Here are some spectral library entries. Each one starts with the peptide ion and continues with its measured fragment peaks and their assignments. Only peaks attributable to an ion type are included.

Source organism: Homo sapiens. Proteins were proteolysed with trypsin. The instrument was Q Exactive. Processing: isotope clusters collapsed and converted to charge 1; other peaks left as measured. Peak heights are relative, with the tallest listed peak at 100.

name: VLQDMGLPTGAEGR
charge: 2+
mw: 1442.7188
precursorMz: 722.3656
MZ: [185.16, 213.16, 232.14, 242.15, 244.09, 304.09, 357.17, 607.29, 687.34, 800.42, 857.45, 988.49, 1103.51, 1231.57]
int: [13, 4, 2, 2, 9, 2, 3, 5, 100, 8, 45, 14, 30, 9]
label: ["a2", "b2", "y2", "LQ internal", "QD internal", "DMG internal", "LQD internal", "y12-H2O^2", "y7", "y8", "y9", "y10", "y11", "y12"]
Est. probability: 99%

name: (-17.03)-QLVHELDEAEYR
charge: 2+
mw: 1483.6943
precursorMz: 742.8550
MZ: [175.12, 267.11, 321.15, 338.18, 433.25, 461.25, 538.26, 562.30, 590.29, 667.30, 703.37, 782.33, 818.40, 895.41, 947.45, 1006.44, 1018.48, 1024.46, 1147.53, 1161.52, 1260.57, 1484.70]
int: [3, 3, 1, 9, 8, 14, 4, 1, 11, 7, 2, 8, 5, 22, 1, 1, 2, 30, 3, 36, 4, 100]
label: ["y1", "HE internal", "y2-NH3", "y2", "a4", "b4", "y4", "a5", "b5", "y5", "b6", "y6", "b7", "y7", "b8", "y8-H2O", "b9", "y8", "b10", "y9", "y10", "p"]
Est. probability: 99%